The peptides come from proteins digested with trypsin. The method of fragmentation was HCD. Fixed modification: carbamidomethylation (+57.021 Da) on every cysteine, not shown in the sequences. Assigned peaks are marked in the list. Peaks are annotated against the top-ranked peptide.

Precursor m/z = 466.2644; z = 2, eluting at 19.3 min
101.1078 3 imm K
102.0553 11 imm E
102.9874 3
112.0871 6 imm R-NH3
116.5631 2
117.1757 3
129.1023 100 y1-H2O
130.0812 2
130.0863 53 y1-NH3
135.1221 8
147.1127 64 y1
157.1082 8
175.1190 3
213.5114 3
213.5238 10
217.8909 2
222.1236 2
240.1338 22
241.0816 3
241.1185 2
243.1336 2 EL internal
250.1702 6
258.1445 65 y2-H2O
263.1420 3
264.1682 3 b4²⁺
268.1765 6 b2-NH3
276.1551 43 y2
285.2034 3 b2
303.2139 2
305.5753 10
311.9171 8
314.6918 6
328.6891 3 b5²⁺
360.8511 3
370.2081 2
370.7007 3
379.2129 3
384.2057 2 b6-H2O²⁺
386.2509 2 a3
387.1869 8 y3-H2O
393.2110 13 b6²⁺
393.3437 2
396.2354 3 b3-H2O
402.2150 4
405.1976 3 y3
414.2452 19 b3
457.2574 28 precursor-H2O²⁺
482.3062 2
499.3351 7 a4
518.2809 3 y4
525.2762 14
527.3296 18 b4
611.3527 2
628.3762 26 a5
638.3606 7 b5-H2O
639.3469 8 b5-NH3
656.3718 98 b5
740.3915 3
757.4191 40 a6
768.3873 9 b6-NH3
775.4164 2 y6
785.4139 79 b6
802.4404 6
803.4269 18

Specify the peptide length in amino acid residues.
Residues: 7.

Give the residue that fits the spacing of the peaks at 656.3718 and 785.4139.
Gap 129.0421: glutamate (E), residue mass 129.0426.

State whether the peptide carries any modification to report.
No reportable modification.

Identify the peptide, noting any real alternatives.
RKELEEK
Posterior probability: 99%

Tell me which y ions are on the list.
y1, y2, y3, y4 and y6.

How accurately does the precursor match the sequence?
Theoretical m/z = 466.2640, thus error = +0.9 ppm.

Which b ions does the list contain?
b2, b3, b4, b5 and b6.

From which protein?
Myosin-2 (Myh2, G3UW82), residues 877 to 883 (not unique: other genes encoding it, 8).